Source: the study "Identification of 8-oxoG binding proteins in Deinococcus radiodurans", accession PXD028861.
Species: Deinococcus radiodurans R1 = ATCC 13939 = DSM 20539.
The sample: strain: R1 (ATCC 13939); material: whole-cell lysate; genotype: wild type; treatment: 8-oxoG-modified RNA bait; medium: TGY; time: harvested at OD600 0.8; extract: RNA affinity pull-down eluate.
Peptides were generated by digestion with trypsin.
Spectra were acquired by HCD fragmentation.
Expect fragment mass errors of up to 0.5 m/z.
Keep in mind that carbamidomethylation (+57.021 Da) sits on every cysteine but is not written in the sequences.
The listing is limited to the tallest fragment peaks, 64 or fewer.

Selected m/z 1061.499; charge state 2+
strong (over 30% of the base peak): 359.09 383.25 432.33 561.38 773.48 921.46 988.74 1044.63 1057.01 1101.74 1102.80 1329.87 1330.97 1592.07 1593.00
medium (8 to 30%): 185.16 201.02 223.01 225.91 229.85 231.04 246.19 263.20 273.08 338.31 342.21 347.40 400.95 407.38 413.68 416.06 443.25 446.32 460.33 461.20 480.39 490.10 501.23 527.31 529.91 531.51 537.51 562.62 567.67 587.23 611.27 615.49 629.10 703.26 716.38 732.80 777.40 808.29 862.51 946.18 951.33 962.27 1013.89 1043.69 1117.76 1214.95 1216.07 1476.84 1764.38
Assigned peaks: y2 246.19, y4 446.32, y5 561.38, y7 773.48, y9 988.74, y10 1101.74, y11 1214.95, y12 1329.87, y13 1476.84, y14 1592.07, b3 359.09, b4 460.33, b5 531.51, b3-NH3 342.21, b4-NH3 443.25, a4 432.33, y11+i 1216.07, y12+i 1330.97, y14+i 1593.00
Best match: DNETADFDLLSQVLDEAAR (0.99)
Calculated mass: 2120.9862 Da | Intensity explained: 39% | Bonds covered: 12 of 18 | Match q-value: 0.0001 | Protein: 3-methylmercaptopropionyl-CoA dehydrogenase (DR_2361, Q9RRX1) | Residues: 33-51 | Protein's organism: Deinococcus radiodurans | Neutral mass: 2120.983 Da